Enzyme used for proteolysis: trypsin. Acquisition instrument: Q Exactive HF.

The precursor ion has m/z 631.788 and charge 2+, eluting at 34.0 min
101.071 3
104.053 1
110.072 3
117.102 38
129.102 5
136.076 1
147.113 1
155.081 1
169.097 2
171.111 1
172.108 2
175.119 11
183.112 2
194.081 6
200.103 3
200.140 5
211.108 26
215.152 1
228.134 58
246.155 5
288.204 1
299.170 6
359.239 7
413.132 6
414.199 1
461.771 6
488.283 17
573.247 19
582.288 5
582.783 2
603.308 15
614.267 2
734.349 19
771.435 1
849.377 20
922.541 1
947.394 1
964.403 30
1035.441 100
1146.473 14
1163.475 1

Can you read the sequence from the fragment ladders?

The precursor is at m/z 631.788, its charge is 2+, and its neutral mass is 1261.561 Da.

y fragments, read from the C-terminus, starting with one water and one proton (19.018):
y1 175.119: +156.101 = R
y2 246.155: +71.036 = A
y3 359.239: +113.084 = L/I
y4 488.283: +129.044 = E
y5 603.308: +115.025 = D
y6 734.349: +131.041 = M
y7 849.377: +115.028 = D
y8 964.403: +115.026 = D
y9 1035.441: +71.038 = A
Subtracting the last y ion from MH+: 227.13 = a gap consistent with A + R, or L/I + N, or Q + V

b series, read from the N-terminus, starting from a proton (1.007):
b2 228.134: +227.127 = a gap consistent with A + R, or L/I + N, or Q + V
b3 299.170: +71.036 = A
b4 414.199: +115.029 = D

These singly charged ions give only part of the sequence: (227.127 Da)ADDMDELAR. L = Leu or Ile.

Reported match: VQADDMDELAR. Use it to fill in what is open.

227.127: VQ, 227.127 by calculation
Total: 1261.561 Da calculated, 1261.561 Da from the precursor.

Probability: 0.99
Matched peaks: 101.071 is immonium Q | 104.053 is immonium M | 172.108 is internal-QA-CO | 175.119 is y1 | 200.103 is internal-QA | 200.140 is a2 | 211.108 is b2-NH3 | 228.134 is b2 | 246.155 is y2 | 299.170 is b3 | 359.239 is y3 | 414.199 is b4 | 488.283 is y4 | 573.247 is y10-H2O++ | 603.308 is y5 | 734.349 is y6 | 849.377 is y7 | 964.403 is y8 | 1035.441 is y9 | 1146.473 is y10-NH3